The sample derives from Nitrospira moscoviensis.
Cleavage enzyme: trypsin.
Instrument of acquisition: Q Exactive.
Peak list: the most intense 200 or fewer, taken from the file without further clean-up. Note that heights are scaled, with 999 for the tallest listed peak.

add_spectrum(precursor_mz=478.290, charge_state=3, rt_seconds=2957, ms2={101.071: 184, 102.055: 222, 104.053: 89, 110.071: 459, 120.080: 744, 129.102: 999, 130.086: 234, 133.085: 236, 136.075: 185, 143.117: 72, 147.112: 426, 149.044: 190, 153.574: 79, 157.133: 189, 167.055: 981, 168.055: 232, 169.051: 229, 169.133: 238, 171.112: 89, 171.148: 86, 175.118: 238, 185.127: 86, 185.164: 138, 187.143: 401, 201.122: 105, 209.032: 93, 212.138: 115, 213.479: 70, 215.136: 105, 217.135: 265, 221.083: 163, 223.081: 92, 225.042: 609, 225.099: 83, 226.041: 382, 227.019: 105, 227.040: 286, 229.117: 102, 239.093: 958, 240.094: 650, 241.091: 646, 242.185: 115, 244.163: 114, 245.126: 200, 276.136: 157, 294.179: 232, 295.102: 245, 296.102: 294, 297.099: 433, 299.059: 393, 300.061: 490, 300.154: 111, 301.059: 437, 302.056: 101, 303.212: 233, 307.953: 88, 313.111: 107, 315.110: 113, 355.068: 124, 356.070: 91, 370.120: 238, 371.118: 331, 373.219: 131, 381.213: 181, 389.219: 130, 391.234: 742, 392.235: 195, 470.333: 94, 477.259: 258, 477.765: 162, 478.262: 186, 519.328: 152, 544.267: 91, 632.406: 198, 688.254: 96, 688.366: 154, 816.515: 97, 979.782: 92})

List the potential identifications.
M[Oxidation]KLVEAIIKPFK
Certainty: near certain

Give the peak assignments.
  147.112 y1
  294.179 y2
  391.234 y3
  519.328 y4
  632.406 y5
  276.136 b2
  389.219 b3
  688.366 b6
  129.102 y1-H2O
  130.086 y1-NH3
  373.219 y3-H2O
  212.138 b2-CH4SO
  102.055 imm E
  104.053 imm M
  120.080 imm F
  392.235 y3 iso1

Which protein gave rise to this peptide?
Nitrogen regulatory protein PII (glnB, A0A0K2G9Q0), residues 1 to 12.

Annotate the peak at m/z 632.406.
It is y5 at m/z 632.406: the last 5 residues (IKPFK), charge 1+.

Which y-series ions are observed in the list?
y1, y2, y3, y4 and y5.

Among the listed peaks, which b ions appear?
b2, b3 and b6.